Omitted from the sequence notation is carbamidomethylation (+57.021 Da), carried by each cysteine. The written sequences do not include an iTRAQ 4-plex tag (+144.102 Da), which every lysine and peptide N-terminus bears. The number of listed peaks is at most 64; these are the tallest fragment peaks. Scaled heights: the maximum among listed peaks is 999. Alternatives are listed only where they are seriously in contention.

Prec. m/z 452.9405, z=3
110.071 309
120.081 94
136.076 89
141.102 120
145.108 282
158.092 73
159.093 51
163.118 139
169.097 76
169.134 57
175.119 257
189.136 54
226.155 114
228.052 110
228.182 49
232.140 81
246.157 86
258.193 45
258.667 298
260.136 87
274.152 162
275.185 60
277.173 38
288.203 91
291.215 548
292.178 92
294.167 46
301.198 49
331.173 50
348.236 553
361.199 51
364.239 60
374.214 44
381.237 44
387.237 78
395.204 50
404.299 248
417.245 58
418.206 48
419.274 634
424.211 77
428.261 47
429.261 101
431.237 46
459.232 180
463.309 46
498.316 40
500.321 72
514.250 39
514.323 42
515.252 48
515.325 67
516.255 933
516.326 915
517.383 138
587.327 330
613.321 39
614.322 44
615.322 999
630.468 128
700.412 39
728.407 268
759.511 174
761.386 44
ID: DAQGVLIPAGK
Posterior probability: 0.99
Could also be: none found
Modified residues: only the fixed ones; Chemical formula: C55[13C]6H105N15[15N]2O17; Calculated mass: 1355.8016 Da; Error: -1.4 ppm; Intensity explained: 63%; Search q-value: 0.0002; Measured neutral mass: 1355.800 Da; Stretches of unproven order: none
Assignments:
ion	m/z
int. PA-CO	141.102
whole tag	145.108
int. PA	169.097
a1	232.140
y4^2	258.667
b1	260.136
y1	291.215
b2	331.173
y2	348.236
y3	419.274
a3	431.237
b3	459.232
y4-H2O	498.316
b4	516.255
y4	516.326
a5	587.327
b5	615.322
a6	700.412
b6	728.407

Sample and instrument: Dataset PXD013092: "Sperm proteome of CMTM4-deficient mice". Species: Mus musculus. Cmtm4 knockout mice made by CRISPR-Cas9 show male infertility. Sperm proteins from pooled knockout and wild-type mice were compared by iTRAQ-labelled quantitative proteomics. The proteins underwent trypsin digestion. Spectrometer: Q Exactive.